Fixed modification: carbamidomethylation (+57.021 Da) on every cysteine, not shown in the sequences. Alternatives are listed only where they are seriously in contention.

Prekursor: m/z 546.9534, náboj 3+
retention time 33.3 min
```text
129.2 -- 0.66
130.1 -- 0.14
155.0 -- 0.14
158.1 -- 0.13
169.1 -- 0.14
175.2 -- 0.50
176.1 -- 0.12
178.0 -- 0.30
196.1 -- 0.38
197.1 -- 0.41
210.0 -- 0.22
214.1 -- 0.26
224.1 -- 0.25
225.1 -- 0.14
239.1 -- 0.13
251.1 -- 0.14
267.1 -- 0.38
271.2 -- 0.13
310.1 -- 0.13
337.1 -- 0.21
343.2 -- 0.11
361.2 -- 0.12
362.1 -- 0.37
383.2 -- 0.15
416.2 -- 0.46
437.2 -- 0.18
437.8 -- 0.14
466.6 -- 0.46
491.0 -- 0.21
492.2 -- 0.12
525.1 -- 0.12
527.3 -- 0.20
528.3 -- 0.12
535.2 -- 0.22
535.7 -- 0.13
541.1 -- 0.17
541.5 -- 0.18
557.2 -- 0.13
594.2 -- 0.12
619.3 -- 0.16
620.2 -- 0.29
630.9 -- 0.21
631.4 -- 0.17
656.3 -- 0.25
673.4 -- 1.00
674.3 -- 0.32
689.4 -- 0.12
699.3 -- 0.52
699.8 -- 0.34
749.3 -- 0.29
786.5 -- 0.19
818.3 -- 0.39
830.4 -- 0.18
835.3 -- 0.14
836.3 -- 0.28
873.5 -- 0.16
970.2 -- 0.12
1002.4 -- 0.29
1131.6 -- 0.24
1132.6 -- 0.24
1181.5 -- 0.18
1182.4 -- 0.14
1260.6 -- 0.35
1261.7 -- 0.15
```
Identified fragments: y5 = 673.4 | y11(2+) = 699.3 | y1 = 175.2 | y3 = 416.2 | y11(3+) = 466.6 | b3-NH3 = 362.1 | y10 = 1260.6 | y5+i = 674.3 | b5-NH3 = 620.2 | y8 = 1002.4 | b6-NH3 = 749.3 | b7-NH3 = 836.3 | a2 = 214.1 | y5-NH3 = 656.3 | b2-H2O = 224.1 | y9 = 1131.6 | y10(2+) = 630.9 | y5(2+) = 337.1 | y4-H2O = 527.3 | y6 = 786.5 | y7(2+) = 437.2 | prec-H2O(3+) = 541.1 | b5-H2O = 619.3 | y7 = 873.5 | y10+i = 1261.7 | b7-H2O = 835.3 | y2-NH3 = 271.2 | y9-H2O(2+) = 557.2 | y1-NH3 = 158.1 | b3-H2O = 361.2
Sequence: QLHEEESLKEQLR
Assignment confidence: 99%
Error: +0.7 ppm
Share of listed intensity explained: 55%
Neutral mass: 1637.838 Da
Peptide ends: one end was not made by the enzyme
Order not shown by the fragments: Q1-L2, K9-E10, Q11-L12

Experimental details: Protease used: trypsin. Method used for fragmentation: HCD. MS2 resolution: low (0.5 m/z tolerance).